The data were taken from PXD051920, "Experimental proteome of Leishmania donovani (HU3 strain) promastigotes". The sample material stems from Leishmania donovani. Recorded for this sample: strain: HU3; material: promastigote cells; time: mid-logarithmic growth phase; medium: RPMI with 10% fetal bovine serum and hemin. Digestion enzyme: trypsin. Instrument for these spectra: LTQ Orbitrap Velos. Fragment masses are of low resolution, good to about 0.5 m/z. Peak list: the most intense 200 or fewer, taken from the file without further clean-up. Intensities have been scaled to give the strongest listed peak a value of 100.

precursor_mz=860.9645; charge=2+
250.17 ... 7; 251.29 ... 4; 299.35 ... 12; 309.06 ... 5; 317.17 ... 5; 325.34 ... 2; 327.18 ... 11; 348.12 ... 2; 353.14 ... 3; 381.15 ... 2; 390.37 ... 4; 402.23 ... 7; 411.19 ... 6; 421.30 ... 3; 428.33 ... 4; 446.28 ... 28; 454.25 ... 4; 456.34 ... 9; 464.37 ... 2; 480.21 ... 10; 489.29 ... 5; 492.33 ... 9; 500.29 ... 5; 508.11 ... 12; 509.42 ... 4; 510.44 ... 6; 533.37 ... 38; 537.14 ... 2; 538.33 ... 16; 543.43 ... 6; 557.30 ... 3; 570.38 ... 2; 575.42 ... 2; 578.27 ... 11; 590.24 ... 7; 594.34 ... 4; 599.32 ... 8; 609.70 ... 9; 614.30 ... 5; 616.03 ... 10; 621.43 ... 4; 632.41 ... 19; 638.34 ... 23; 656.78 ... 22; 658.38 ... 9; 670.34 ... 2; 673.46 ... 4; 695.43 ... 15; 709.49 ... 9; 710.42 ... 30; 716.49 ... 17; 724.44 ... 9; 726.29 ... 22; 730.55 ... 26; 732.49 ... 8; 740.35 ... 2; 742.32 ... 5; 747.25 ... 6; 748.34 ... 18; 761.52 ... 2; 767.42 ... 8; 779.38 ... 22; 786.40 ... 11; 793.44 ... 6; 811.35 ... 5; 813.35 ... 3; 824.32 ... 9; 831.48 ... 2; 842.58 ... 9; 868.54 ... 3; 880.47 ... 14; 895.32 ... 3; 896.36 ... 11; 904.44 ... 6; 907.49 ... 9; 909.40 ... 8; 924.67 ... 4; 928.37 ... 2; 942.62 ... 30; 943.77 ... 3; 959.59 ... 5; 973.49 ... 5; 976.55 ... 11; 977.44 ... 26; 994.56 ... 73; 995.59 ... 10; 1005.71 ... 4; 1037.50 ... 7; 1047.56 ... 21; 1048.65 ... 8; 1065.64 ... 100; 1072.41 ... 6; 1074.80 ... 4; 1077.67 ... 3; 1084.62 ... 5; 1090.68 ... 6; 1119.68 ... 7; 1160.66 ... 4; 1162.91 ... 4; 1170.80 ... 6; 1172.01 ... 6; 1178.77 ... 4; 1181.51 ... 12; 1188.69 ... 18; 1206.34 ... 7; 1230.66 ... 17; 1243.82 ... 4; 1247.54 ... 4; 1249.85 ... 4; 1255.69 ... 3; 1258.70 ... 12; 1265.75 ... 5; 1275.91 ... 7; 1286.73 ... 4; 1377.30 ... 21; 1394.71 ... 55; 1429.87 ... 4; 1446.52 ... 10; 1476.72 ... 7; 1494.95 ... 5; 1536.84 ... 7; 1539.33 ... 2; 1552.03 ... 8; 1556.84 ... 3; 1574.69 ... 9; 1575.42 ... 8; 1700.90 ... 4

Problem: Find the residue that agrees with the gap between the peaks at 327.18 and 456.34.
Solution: The separation is 129.16, consistent with glutamate (E) at residue mass 129.04.

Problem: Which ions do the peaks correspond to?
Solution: 1065.64 is y10 | 994.56 is y9 | 1394.71 is y13 | 533.37 is y5 | 710.42 is b7-NH3 | 942.62 is b9 | 446.28 is y4 | 977.44 is y9-NH3 | 638.34 is b6-H2O | 779.38 is y7 | 1047.56 is y10-H2O | 632.41 is y6 | 1188.69 is b11 | 880.47 is y8 | 299.35 is a3 | 1258.70 is b12-NH3 | 976.55 is y9-H2O | 327.18 is b3 | 995.59 is y9 M+1 | 709.49 is b7-H2O | 456.34 is b4 | 1476.72 is y14-NH3 | 543.43 is b5 | 614.30 is y6-H2O | 1265.75 is y12 | 1178.77 is y11 | 1556.84 is b15-H2O | 943.77 is b9 M+1 | 761.52 is y7-H2O

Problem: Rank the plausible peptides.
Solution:
* NIVESLANTFVSGLEK (0.99)

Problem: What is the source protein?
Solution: Polyprenyl synthetase family protein (CGC20_30370, A0A504Y1H0), residues 800 to 815 (other genes whose proteins hold it: 4).

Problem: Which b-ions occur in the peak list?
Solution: b3, b4, b5, b9 and b11.

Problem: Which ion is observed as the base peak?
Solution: m/z 1065.64 corresponds to y10, i.e. the last 10 residues (ANTFVSGLEK), charge 1+.